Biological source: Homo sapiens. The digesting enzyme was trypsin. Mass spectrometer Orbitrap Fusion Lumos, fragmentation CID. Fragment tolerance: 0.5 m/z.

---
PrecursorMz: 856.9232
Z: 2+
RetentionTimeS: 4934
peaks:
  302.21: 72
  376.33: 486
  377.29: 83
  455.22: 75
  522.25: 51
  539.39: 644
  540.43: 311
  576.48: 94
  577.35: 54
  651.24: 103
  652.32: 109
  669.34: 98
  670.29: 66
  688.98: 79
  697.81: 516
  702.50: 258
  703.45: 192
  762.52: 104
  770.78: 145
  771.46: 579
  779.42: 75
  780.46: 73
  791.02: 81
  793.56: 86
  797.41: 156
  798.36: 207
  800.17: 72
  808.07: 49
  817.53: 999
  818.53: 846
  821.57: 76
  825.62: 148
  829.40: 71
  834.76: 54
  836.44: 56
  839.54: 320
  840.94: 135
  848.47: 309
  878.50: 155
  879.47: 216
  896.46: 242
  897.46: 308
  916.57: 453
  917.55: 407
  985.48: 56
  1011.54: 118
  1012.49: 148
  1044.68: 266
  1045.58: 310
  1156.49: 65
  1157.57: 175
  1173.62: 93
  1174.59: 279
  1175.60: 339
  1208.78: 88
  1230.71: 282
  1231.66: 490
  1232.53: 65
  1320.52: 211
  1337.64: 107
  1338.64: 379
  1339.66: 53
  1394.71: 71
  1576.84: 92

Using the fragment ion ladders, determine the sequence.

In neutral form, the 2+ precursor at m/z 856.9232 has a mass of 1711.832 Da.

y series, reading in from the C-terminus, initial value water plus a proton (19.018):
y1 376.33: +357.31 = K(+229.16)
y2 539.39: +163.06 = Y
y3 702.50: +163.11 = Y
y4 817.53: +115.03 = D
y5 916.57: +99.04 = V
y6 1044.68: +128.11 = Q
y7 1173.62: +128.94 = E
y8 1230.71: +57.09 = G
Step from the final y ion to the whole peptide (MH+): 482.13 = a gap (residues unknown)

b ions in order from the N-terminus, measured from a proton (1.007):
b? 669.34: +668.33 = a gap (residues unknown)
b? 797.41: +128.07 = Q
b? 896.46: +99.05 = V
b? 1011.54: +115.08 = D
b? 1174.59: +163.05 = Y
b? 1337.64: +163.05 = Y
The gap from the last b ion to the whole peptide (MH+, less water) is 357.19, which corresponds to K(+229.16)

Sequence with mass gaps: (482.13 Da)GEQVDYYK(tmt).

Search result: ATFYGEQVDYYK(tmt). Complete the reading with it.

482.13: ATFY, 482.217 by calculation
The whole peptide comes to 1711.830 Da, against 1711.832 measured.

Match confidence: 99%
Matched peaks: 302.21: b3-18, 376.33: y1, 377.29: y1 iso1, 455.22: a4, 522.25: b5-18, 539.39: y2, 540.43: y2 iso1, 669.34: b6, 697.81: y9^2, 702.50: y3, 779.42: b7-18, 797.41: b7, 817.53: y4, 821.57: y11^2, 878.50: b8-18, 879.47: b8-17, 896.46: b8, 916.57: y5, 1011.54: b9, 1044.68: y6, 1156.49: b10-18, 1157.57: b10-17, 1173.62: y7, 1174.59: b10, 1230.71: y8, 1337.64: b11